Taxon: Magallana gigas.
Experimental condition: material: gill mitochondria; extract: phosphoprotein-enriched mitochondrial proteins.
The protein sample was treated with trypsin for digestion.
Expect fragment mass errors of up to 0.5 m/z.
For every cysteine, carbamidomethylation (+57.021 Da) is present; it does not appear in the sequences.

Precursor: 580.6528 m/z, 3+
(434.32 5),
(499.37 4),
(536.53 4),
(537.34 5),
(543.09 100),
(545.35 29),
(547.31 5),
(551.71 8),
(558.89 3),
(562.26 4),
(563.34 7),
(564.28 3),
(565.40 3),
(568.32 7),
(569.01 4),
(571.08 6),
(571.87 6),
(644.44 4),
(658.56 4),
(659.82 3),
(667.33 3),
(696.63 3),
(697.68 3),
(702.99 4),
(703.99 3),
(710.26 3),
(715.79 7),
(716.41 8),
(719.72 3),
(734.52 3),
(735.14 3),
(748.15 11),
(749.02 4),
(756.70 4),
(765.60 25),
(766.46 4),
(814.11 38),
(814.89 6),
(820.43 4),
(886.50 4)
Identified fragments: y13^3 543.09, y4 545.35, y12^2 765.60, y13^2 814.11
Suggested sequence: IPVDQLWETIQNKR (very likely, 90%)
Error: -0.0 ppm
Matched intensity: 54%
Cleavages seen: 3 of 13
From protein: protein-tyrosine-phosphatase (A0A8W8I9F7)
Position in protein: 806-819
Taxon: Magallana gigas
Observed mass: 1738.937 Da